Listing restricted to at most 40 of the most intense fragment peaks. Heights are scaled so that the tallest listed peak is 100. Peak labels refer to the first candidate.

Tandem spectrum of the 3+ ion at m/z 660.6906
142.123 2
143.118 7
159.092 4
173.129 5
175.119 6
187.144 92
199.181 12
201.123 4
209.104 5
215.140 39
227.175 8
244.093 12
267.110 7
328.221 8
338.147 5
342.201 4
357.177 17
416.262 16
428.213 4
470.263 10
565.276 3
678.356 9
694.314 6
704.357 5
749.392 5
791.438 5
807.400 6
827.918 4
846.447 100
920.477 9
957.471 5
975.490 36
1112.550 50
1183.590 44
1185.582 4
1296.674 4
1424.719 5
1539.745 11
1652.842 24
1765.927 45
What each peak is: y1 at 175.12, y3 at 416.26, y5 at 678.36, y6 at 749.39, y7 at 846.45, y8 at 975.49, y9 at 1112.55, y10 at 1183.59, y11 at 1296.67, y12 at 1424.72, y13 at 1539.75, y14 at 1652.84, y15 at 1765.93, b2 at 215.14, b3 at 328.22, y8-H2O at 957.47, y12-NH3++ at 704.36, a2 at 187.14, internal LL-CO at 199.18, internal AH at 209.10, internal LL at 227.18, internal DQ at 244.09, internal HE at 267.11, internal AHE at 338.15, internal LLD at 342.20, internal LDQ at 357.18, internal DQIA at 428.21, internal LLDQ at 470.26
Likeliest peptide: TLLLDQIAHEPAFDQLR (prob. 99%)
Elemental formula: C89H142N24O27 | Monoisotopic mass: 1979.0476 Da | Mass error: +1.2 ppm | Intensity explained: 91% | Precursor neutral mass: 1979.050 Da

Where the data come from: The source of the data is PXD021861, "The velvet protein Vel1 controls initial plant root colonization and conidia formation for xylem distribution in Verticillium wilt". organism=Verticillium dahliae JR2. Cleaved with trypsin. Run on Q Exactive HF. The software merged each recognised isotope cluster into one peak at charge 1.